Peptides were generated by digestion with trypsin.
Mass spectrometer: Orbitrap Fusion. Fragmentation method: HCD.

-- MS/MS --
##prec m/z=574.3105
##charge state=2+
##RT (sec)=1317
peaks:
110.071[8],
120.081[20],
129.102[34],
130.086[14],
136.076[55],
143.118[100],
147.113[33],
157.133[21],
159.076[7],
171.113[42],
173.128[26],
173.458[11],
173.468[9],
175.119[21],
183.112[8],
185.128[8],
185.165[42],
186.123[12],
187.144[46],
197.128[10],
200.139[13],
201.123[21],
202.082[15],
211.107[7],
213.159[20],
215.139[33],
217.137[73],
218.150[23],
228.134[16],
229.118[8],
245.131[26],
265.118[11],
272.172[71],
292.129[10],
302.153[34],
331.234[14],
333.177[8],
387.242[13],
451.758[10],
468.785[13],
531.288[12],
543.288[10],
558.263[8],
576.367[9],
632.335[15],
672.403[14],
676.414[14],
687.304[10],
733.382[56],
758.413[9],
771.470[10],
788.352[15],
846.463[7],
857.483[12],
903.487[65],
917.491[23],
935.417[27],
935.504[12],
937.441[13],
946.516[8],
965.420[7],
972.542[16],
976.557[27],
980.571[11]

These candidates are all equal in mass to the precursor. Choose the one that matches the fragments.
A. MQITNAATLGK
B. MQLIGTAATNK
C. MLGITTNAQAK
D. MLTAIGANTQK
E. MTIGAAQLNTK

Answer: C, MLGITTNAQAK.

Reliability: 0.99
Peaks accounted for: 129.102 is y1-H2O | 130.086 is y1-NH3 | 147.113 is y1 | 200.139 is y2-H2O | 201.123 is y2-NH3 | 217.137 is a2 | 218.150 is y2 | 245.131 is b2 | 302.153 is b3 | 531.288 is y5 | 632.335 is y6 | 733.382 is y7 | 846.463 is y8 | 903.487 is y9